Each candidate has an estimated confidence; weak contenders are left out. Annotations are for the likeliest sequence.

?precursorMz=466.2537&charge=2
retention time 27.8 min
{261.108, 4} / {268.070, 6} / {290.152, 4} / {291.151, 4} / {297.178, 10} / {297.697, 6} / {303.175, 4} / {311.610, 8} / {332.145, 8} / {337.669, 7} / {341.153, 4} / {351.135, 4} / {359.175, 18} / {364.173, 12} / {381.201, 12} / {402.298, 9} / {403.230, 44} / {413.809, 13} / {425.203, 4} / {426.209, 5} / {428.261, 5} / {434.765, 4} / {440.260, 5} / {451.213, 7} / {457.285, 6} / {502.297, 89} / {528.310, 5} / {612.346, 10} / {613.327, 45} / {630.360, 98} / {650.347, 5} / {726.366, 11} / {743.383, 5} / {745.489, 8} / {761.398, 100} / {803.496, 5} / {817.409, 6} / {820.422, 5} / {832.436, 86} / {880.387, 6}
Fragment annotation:
| m/z | ion |
|---|---|
| 761.398 | y6 |
| 630.360 | y5 |
| 502.297 | y4 |
| 832.436 | y7 |
| 613.327 | y5-NH3 |
| 403.230 | y3 |
| 359.175 | internal MQV |
| 381.201 | y6^2+ |
| 612.346 | y5-H2O |
| 743.383 | y6-H2O |
ID: VAMQVLDR
Match confidence: 99%
Also possible: nothing close
Molecular formula: C39H70N12O12S; Cleavages seen: 5 of 7; Precursor neutral mass: 930.493 Da; Order not fixed by the main ion series: L6-R8

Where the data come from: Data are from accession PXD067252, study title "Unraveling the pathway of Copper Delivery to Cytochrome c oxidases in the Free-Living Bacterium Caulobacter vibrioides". Taxon: Caulobacter vibrioides NA1000. The sample: strain: NA1000; material: whole cells. Proteins were proteolysed with trypsin. Source instrument: timsTOF Pro.